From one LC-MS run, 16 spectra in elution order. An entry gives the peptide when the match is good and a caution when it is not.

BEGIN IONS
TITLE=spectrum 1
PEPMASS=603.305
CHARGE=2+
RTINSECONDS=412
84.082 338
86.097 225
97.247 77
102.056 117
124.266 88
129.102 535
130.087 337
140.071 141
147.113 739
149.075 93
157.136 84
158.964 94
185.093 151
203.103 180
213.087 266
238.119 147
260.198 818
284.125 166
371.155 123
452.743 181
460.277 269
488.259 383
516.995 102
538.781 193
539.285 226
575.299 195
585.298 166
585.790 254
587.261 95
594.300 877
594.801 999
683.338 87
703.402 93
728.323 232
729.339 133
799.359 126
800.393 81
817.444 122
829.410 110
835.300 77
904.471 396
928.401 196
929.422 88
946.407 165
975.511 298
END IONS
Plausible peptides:
1) ETASNKDAELK | 0.99
Monoisotopic mass: 1204.5935 Da
Observed mass: 1204.595 Da
Explained peaks:
m/z 84.082: imm(K-NH3)
m/z 86.097: imm(L/I)
m/z 102.056: a1
m/z 129.102: y1-H2O
m/z 130.087: y1-NH3
m/z 147.113: y1
m/z 203.103: a2
m/z 213.087: b2-H2O
m/z 260.198: y2
m/z 284.125: b3-H2O
m/z 371.155: b4-H2O
m/z 452.743: y8++
m/z 460.277: y4
m/z 488.259: y9++
m/z 538.781: y10++
m/z 539.285: y10++ isotope
m/z 575.299: y5
m/z 594.300: precursor-H2O++
m/z 594.801: precursor-NH3++
m/z 703.402: y6
m/z 728.323: b7-H2O
m/z 799.359: b8-H2O
m/z 817.444: y7
m/z 904.471: y8
m/z 928.401: b9-H2O
m/z 946.407: b9
m/z 975.511: y9

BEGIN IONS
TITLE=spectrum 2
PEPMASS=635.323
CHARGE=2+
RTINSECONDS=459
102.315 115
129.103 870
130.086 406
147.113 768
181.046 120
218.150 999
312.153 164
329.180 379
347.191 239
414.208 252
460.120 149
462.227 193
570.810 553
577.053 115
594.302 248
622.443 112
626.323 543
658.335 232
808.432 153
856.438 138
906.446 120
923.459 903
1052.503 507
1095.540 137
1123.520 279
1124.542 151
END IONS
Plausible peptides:
1) EQRPTPVDEAK | 0.95
Monoisotopic mass: 1268.6361 Da
Observed mass: 1268.631 Da
Explained peaks:
m/z 129.103: y1-H2O
m/z 130.086: y1-NH3
m/z 147.113: y1
m/z 218.150: y2
m/z 312.153: internal PVD
m/z 329.180: y3-H2O
m/z 347.191: y3
m/z 414.208: b3
m/z 462.227: y4
m/z 570.810: y10++
m/z 594.302: b5-H2O
m/z 626.323: precursor-H2O++
m/z 658.335: y6
m/z 808.432: b7
m/z 856.438: y8
m/z 906.446: b8-NH3
m/z 923.459: b8
m/z 1052.503: b9
m/z 1095.540: a10
m/z 1123.520: b10

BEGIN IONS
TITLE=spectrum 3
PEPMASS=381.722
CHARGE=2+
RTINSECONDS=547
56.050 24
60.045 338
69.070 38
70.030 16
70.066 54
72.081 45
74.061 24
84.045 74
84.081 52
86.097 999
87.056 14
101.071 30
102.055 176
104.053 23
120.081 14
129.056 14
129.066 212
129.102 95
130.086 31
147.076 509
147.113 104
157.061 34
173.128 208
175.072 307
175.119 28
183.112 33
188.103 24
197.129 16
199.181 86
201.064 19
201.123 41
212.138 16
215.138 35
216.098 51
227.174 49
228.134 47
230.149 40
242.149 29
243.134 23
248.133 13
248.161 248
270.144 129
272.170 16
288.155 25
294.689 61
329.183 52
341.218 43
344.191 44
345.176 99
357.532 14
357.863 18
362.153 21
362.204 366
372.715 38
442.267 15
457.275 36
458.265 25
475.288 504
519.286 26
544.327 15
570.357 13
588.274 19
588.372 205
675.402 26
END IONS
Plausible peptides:
1) SSIINTK | 0.95
Monoisotopic mass: 761.4283 Da
Observed mass: 761.429 Da
Explained peaks:
m/z 60.045: a1
m/z 74.061: imm(T)
m/z 84.081: imm(K-NH3)
m/z 86.097: imm(L/I)
m/z 87.056: imm(N)
m/z 129.102: y1-H2O
m/z 130.086: y1-NH3
m/z 147.076: a2
m/z 147.113: y1
m/z 157.061: b2-H2O
m/z 173.128: internal SI-CO
m/z 175.072: b2
m/z 183.112: internal SI-H2O
m/z 188.103: internal NT-CO
m/z 199.181: internal II-CO
m/z 201.123: internal SI
m/z 216.098: internal NT
m/z 227.174: internal II
m/z 228.134: internal IN
m/z 230.149: y2-H2O
m/z 248.161: y2
m/z 270.144: b3-H2O
m/z 288.155: b3
m/z 294.689: y5++
m/z 329.183: internal INT
m/z 341.218: internal IIN
m/z 344.191: y3-H2O
m/z 345.176: y3-NH3
m/z 362.204: y3
m/z 372.715: precursor-H2O++
m/z 442.267: internal IINT
m/z 457.275: y4-H2O
m/z 458.265: y4-NH3
m/z 475.288: y4
m/z 570.357: y5-H2O
m/z 588.372: y5
m/z 675.402: y6

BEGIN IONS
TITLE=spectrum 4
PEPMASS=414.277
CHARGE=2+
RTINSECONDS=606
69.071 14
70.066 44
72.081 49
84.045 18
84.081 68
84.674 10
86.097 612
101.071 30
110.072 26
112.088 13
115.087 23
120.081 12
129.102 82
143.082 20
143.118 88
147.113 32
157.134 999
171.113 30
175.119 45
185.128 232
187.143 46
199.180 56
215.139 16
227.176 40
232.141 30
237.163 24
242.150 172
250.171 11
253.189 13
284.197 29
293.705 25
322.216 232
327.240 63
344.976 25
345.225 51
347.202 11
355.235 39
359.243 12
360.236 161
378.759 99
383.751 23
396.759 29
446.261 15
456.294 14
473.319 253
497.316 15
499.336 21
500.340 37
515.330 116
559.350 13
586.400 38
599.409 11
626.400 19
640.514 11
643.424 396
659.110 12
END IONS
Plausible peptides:
1) AIGLIGRK | 0.85
Monoisotopic mass: 826.5389 Da
Observed mass: 826.539 Da
Explained peaks:
m/z 84.081: imm(K-NH3)
m/z 86.097: imm(L/I)
m/z 112.088: imm(R-NH3)
m/z 129.102: y1-H2O
m/z 143.118: internal IG-CO
m/z 147.113: y1
m/z 157.134: a2
m/z 171.113: internal IG
m/z 185.128: b2
m/z 199.180: internal LI-CO
m/z 227.176: internal LI
m/z 237.163: y4++
m/z 242.150: b3
m/z 284.197: internal IGL
m/z 293.705: y5++
m/z 322.216: y6++
m/z 327.240: a4
m/z 355.235: b4
m/z 360.236: y3
m/z 378.759: y7++
m/z 456.294: y4-NH3
m/z 473.319: y4
m/z 586.400: y5
m/z 626.400: y6-NH3
m/z 643.424: y6

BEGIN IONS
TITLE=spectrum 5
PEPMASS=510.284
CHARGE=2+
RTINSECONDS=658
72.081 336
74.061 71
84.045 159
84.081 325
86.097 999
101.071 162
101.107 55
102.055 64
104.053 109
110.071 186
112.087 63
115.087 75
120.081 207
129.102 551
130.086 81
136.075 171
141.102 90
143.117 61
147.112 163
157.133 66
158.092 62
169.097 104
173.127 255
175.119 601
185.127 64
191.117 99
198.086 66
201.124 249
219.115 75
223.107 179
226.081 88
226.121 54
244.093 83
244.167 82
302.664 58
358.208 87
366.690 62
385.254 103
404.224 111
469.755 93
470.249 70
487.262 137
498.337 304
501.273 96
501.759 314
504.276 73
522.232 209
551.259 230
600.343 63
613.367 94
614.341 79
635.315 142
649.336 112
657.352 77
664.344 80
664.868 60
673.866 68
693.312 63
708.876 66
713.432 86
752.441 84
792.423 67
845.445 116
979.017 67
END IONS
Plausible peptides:
1) SYRDLPLR | 0.40
2) SYRDLPIR | 0.40
Observed mass: 1018.553 Da
Explained peaks (first sequence):
m/z 86.097: imm(L/I)
m/z 112.087: imm(R-NH3)
m/z 136.075: imm(Y)
m/z 158.092: y1-NH3
m/z 175.119: y1
m/z 223.107: a2
m/z 366.690: b6++
m/z 385.254: y3
m/z 498.337: y4
m/z 501.273: precursor-H2O++
m/z 522.232: b4
m/z 613.367: y5
m/z 635.315: b5
m/z 752.441: y6-NH3
m/z 845.445: b7

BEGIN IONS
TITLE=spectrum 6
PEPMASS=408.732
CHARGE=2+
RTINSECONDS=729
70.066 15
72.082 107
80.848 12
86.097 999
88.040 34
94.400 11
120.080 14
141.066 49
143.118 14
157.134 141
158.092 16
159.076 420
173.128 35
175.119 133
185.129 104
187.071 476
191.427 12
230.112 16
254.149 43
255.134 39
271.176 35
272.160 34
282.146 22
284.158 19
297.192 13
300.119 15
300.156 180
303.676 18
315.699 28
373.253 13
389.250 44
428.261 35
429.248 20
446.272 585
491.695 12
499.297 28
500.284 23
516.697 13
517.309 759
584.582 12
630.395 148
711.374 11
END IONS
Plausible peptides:
1) DALAGTLR | 0.85
Monoisotopic mass: 815.4501 Da
Observed mass: 815.449 Da
Explained peaks:
m/z 86.097: imm(L/I)
m/z 88.040: a1
m/z 157.134: internal AL-CO
m/z 158.092: y1-NH3
m/z 159.076: a2
m/z 175.119: y1
m/z 185.129: internal AL
m/z 187.071: b2
m/z 230.112: internal AGT
m/z 271.176: y2-NH3
m/z 272.160: a3
m/z 282.146: b3-H2O
m/z 300.156: b3
m/z 315.699: y6++
m/z 389.250: y3
m/z 428.261: y4-H2O
m/z 429.248: y4-NH3
m/z 446.272: y4
m/z 499.297: y5-H2O
m/z 500.284: y5-NH3
m/z 517.309: y5
m/z 630.395: y6

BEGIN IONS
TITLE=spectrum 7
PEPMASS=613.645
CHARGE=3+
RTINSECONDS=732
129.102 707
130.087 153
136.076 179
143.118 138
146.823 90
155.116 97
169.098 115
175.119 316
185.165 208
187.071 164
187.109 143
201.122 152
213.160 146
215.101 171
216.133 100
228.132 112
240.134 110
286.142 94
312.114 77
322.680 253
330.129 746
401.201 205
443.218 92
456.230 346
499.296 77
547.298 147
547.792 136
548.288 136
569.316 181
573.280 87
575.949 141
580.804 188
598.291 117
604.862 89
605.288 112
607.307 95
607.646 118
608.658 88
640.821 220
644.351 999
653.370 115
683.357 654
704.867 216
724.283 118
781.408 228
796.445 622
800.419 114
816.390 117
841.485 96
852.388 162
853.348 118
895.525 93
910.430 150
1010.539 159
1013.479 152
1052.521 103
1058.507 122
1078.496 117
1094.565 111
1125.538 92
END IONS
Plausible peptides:
1) LGMEKGEAIEHPWVSR | 0.95
Monoisotopic mass: 1837.9145 Da
Observed mass: 1837.913 Da
Explained peaks:
m/z 143.118: a2
m/z 175.119: y1
m/z 322.680: y5++
m/z 456.230: b9-H2O++
m/z 547.298: y4
m/z 547.792: y9++
m/z 575.949: y15+++
m/z 598.291: b11++
m/z 607.646: precursor-H2O+++
m/z 640.821: y11++
m/z 644.351: y5
m/z 704.867: y12++
m/z 781.408: y6
m/z 816.390: b8
m/z 1058.507: b10
m/z 1094.565: y9

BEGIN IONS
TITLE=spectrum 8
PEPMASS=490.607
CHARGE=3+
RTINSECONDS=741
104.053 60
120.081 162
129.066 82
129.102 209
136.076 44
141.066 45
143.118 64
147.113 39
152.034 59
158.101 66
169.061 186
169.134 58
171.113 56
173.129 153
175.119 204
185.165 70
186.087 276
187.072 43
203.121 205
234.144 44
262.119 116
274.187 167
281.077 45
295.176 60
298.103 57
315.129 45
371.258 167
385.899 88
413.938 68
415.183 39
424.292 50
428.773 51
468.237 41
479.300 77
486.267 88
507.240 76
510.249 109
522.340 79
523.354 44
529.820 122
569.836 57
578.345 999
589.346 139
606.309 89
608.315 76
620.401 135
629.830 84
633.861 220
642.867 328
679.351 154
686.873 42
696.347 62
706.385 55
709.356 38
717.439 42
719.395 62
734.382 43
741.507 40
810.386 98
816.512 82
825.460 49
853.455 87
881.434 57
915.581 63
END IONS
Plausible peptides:
1) GQEPTTDALLIRR | 0.98
Monoisotopic mass: 1468.7998 Da
Observed mass: 1468.799 Da
Explained peaks:
m/z 169.061: b2-NH3
m/z 175.119: y1
m/z 186.087: b2
m/z 187.072: internal DA
m/z 298.103: b3-NH3
m/z 315.129: b3
m/z 371.258: y6++
m/z 385.899: y10+++
m/z 415.183: internal PTTD
m/z 428.773: y7++
m/z 479.300: y8++
m/z 529.820: y9++
m/z 569.836: y10-NH3++
m/z 578.345: y10++
m/z 633.861: y11-H2O++
m/z 642.867: y11++
m/z 741.507: y6

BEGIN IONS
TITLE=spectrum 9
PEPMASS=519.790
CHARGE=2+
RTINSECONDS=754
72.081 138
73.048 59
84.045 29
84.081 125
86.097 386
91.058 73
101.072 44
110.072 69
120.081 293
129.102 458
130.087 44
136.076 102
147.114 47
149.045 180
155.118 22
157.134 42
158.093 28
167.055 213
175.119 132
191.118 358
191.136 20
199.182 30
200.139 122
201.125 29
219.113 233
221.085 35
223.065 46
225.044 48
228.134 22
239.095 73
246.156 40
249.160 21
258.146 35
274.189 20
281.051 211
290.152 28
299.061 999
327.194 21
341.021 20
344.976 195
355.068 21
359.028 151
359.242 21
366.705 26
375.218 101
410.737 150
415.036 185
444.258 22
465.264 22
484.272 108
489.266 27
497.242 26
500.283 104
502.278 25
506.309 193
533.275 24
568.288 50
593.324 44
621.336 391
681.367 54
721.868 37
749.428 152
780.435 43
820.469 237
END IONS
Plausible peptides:
1) AFAKDFLAR | 0.99
Monoisotopic mass: 1037.5658 Da
Observed mass: 1037.565 Da
Explained peaks:
m/z 84.081: imm(K-NH3)
m/z 86.097: imm(L/I)
m/z 120.081: imm(F)
m/z 158.093: y1-NH3
m/z 175.119: y1
m/z 191.118: a2
m/z 219.113: b2
m/z 246.156: y2
m/z 290.152: b3
m/z 359.242: y3
m/z 366.705: y6-NH3++
m/z 375.218: y6++
m/z 410.737: y7++
m/z 484.272: y8++
m/z 506.309: y4
m/z 533.275: b5
m/z 621.336: y5
m/z 749.428: y6
m/z 820.469: y7

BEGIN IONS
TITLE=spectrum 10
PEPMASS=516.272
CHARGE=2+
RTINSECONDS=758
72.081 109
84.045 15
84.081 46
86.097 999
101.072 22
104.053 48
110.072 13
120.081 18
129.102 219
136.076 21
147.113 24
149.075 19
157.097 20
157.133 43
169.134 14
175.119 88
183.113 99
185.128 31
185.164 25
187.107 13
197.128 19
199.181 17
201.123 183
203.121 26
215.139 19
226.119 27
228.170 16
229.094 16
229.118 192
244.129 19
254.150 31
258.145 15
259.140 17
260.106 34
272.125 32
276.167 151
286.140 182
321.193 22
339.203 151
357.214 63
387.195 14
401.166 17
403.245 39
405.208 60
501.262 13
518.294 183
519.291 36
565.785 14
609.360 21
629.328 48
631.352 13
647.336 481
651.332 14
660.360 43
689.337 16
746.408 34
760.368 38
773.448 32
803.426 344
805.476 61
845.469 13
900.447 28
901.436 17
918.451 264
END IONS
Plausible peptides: unknown
Observed mass: 1030.529 Da

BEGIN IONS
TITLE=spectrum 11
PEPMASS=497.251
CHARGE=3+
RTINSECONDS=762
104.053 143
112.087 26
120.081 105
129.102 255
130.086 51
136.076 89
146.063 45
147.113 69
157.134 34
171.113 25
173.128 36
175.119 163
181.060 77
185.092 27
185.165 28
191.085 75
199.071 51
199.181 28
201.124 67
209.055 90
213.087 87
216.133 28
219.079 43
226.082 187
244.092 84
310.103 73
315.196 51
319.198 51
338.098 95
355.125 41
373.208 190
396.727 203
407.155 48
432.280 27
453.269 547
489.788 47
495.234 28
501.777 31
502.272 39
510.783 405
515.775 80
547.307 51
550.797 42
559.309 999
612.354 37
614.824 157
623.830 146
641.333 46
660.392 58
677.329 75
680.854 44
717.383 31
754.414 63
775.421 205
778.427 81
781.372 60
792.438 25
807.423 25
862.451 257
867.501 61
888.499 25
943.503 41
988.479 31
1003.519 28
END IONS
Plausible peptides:
1) ENEPDIYNAIRR | 0.99
Monoisotopic mass: 1488.7321 Da
Observed mass: 1488.731 Da
Explained peaks:
m/z 112.087: imm(R-NH3)
m/z 136.076: imm(Y)
m/z 175.119: y1
m/z 185.092: internal PD-CO
m/z 213.087: internal PD
m/z 226.082: b2-H2O
m/z 244.092: b2
m/z 315.196: y5++
m/z 355.125: b3-H2O
m/z 373.208: y9+++
m/z 396.727: y6++
m/z 453.269: y7++
m/z 501.777: y8-H2O++
m/z 502.272: y8-NH3++
m/z 510.783: y8++
m/z 550.797: y9-NH3++
m/z 559.309: y9++
m/z 612.354: y5-NH3
m/z 614.824: y10-H2O++
m/z 623.830: y10++
m/z 680.854: y11++
m/z 775.421: y6-NH3
m/z 792.438: y6
m/z 888.499: y7-NH3

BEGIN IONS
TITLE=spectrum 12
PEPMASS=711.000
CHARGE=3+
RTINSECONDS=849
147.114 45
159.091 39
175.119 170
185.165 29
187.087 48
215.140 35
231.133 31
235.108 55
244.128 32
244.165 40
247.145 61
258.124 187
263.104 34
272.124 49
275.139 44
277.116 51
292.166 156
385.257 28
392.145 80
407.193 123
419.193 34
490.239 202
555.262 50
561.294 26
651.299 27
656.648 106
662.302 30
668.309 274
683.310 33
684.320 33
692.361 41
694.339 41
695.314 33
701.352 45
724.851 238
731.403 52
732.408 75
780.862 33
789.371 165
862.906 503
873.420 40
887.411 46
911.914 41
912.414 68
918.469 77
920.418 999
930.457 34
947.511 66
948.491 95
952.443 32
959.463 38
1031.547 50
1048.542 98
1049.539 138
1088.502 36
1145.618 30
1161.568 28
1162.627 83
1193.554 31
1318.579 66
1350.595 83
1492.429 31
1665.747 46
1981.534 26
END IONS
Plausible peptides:
1) YKDFEIPEQYRGDWER | 0.99
Monoisotopic mass: 2129.9807 Da
Observed mass: 2129.978 Da
Explained peaks:
m/z 159.091: imm(W)
m/z 175.119: y1
m/z 235.108: internal DF-CO
m/z 244.128: internal KD
m/z 263.104: internal DF
m/z 275.139: b2-NH3
m/z 277.116: internal FE
m/z 292.166: b2
m/z 392.145: internal DFE
m/z 407.193: b3
m/z 490.239: y3
m/z 555.262: y8++
m/z 656.648: y15+++
m/z 668.309: y10++
m/z 683.310: b5
m/z 724.851: y11++
m/z 780.862: y12-NH3++
m/z 789.371: y12++
m/z 862.906: y13++
m/z 911.914: y14-NH3++
m/z 912.414: y14-NH3++ isotope
m/z 920.418: y14++
m/z 1318.579: y10-NH3

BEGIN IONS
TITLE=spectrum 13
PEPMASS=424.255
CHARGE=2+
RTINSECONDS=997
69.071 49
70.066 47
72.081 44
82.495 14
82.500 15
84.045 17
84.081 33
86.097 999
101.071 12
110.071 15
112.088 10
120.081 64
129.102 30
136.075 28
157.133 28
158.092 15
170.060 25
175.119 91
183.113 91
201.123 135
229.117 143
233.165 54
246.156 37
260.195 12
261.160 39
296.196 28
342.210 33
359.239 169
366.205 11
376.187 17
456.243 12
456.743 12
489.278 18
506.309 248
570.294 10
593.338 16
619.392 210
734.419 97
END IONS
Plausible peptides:
1) IDIFLAR | 0.98
Monoisotopic mass: 846.4963 Da
Observed mass: 846.495 Da
Explained peaks:
m/z 86.097: imm(L/I)
m/z 112.088: imm(R-NH3)
m/z 120.081: imm(F)
m/z 158.092: y1-NH3
m/z 175.119: y1
m/z 201.123: a2
m/z 229.117: b2
m/z 233.165: internal IF-CO
m/z 246.156: y2
m/z 261.160: internal IF
m/z 342.210: y3-NH3
m/z 359.239: y3
m/z 376.187: internal DIF
m/z 506.309: y4
m/z 619.392: y5
m/z 734.419: y6

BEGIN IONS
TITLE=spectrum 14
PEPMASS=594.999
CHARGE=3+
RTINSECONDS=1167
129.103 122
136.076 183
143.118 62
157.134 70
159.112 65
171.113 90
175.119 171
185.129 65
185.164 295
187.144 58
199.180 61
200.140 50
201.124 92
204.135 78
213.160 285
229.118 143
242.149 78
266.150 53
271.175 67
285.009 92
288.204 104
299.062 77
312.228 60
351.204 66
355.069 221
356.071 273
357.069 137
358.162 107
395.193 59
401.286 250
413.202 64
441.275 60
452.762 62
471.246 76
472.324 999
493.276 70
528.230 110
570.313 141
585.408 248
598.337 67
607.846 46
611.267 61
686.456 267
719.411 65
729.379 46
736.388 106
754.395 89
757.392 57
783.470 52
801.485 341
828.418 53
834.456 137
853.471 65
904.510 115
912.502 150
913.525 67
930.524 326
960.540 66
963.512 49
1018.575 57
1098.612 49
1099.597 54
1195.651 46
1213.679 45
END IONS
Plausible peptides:
1) VLVEEPSVEDTIAILR | 0.99
Monoisotopic mass: 1781.9775 Da
Observed mass: 1781.975 Da
Explained peaks:
m/z 157.134: internal IA-CO
m/z 175.119: y1
m/z 185.129: internal IA
m/z 185.164: a2
m/z 201.124: internal VE-CO
m/z 213.160: b2
m/z 229.118: internal VE
m/z 271.175: y2-NH3
m/z 288.204: y2
m/z 312.228: b3
m/z 358.162: internal VEE
m/z 401.286: y3
m/z 413.202: internal EPSV
m/z 441.275: b4
m/z 471.246: internal LVEE
m/z 472.324: y4
m/z 528.230: internal PSVED
m/z 570.313: b5
m/z 585.408: y5
m/z 598.337: y11-H2O++
m/z 686.456: y6
m/z 736.388: y13++
m/z 754.395: b7
m/z 783.470: y7-H2O
m/z 801.485: y7
m/z 853.471: b8
m/z 930.524: y8
m/z 1098.612: y10-H2O
m/z 1099.597: y10-NH3
m/z 1213.679: y11

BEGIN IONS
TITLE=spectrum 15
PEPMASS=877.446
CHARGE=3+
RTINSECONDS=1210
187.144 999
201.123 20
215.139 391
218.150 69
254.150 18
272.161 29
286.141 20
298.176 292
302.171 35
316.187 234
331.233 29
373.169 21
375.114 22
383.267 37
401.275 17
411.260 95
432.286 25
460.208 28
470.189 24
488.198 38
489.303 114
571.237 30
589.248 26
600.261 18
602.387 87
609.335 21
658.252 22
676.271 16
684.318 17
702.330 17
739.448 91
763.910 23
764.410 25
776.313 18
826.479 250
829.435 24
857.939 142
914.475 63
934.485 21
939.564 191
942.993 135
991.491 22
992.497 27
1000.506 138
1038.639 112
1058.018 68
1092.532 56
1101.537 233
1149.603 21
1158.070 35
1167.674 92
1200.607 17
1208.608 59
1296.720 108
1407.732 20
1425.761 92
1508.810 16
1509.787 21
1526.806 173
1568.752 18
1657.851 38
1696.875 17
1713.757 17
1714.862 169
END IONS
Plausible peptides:
1) TLTISDNGIGM(+15.99)TQDEVISHLGTIAK | 0.50
2) TITISDNGIGM(+15.99)TQDEVISHLGTIAK | 0.50
Observed mass: 2629.316 Da
Explained peaks (first sequence):
m/z 187.144: a2
m/z 201.123: y2-NH3
m/z 215.139: b2
m/z 218.150: y2
m/z 254.150: internal LGT-H2O
m/z 272.161: internal LGT
m/z 298.176: b3-H2O
m/z 302.171: internal TIS
m/z 316.187: b3
m/z 331.233: y3
m/z 411.260: b4-H2O
m/z 432.286: y4
m/z 489.303: y5
m/z 602.387: y6
m/z 739.448: y7
m/z 826.479: y8
m/z 934.485: y18-H2O++
m/z 939.564: y9
m/z 1000.506: y19++
m/z 1038.639: y10
m/z 1058.018: y20++
m/z 1092.532: y21-H2O++
m/z 1101.537: y21++
m/z 1158.070: y22++
m/z 1167.674: y11
m/z 1208.608: y23++

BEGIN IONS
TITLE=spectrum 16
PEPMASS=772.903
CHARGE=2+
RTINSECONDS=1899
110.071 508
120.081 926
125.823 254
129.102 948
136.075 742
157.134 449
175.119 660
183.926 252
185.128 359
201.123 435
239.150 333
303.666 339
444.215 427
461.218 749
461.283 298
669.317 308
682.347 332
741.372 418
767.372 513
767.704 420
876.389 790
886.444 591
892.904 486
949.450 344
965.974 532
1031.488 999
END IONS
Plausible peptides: no confident match
Observed mass: 1543.791 Da

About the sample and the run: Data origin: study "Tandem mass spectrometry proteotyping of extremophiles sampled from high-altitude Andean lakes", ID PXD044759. Conditions of this sample: organism: unclassified Chromatiaceae bacterium; strain: isolate SS13; material: cells. The proteins were cleaved with trypsin. Acquisition was done on Q Exactive HF.